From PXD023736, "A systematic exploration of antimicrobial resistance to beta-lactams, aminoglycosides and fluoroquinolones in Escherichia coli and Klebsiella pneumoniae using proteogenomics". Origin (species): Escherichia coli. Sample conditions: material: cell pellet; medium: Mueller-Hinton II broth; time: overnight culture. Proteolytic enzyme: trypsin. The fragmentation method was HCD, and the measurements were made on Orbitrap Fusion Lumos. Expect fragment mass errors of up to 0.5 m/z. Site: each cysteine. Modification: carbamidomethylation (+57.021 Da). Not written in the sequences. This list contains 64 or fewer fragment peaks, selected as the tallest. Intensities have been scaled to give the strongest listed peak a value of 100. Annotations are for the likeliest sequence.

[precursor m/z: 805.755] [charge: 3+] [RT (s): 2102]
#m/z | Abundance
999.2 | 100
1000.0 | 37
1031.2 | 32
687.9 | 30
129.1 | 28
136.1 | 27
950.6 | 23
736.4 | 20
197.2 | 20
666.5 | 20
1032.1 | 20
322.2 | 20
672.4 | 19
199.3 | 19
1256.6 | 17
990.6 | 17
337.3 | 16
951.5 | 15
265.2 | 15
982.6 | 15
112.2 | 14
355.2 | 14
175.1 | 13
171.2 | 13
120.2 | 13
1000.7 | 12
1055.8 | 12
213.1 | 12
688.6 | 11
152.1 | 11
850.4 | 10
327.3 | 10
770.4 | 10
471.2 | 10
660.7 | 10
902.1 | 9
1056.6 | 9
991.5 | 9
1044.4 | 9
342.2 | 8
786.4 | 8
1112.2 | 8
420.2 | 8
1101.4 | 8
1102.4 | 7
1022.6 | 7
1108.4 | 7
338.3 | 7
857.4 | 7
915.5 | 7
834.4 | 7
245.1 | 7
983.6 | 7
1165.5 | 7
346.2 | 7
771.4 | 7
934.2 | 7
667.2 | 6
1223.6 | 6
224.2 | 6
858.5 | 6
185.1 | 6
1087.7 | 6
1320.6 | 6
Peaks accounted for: y1 +R at 175.1, y2 +F at 322.2, y16(2+) at 934.2, y18(2+) +PP at 1031.2, y18(3+) at 687.9, y19(2+) +I at 1087.7, b3 +KLI at 355.2, b2-H2O at 224.2, b3-H2O at 337.3, b20-H2O(2+) at 1112.2, a3 at 327.3, y17(2+) or y8 at 982.6, imm F at 120.2
Peptide candidates:
* KLIPPSQTFPRPAPM(ox)SEAEFR | 0.90
Mods: oxidation on M15 | Formula: C109H171N29O31S | Intensity explained: 21% | Bond coverage: 5 of 20 | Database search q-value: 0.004 | Organism: Escherichia coli | Precursor neutral mass: 2414.243 Da | Order not fixed by the main ion series: K1-L2, S6-E19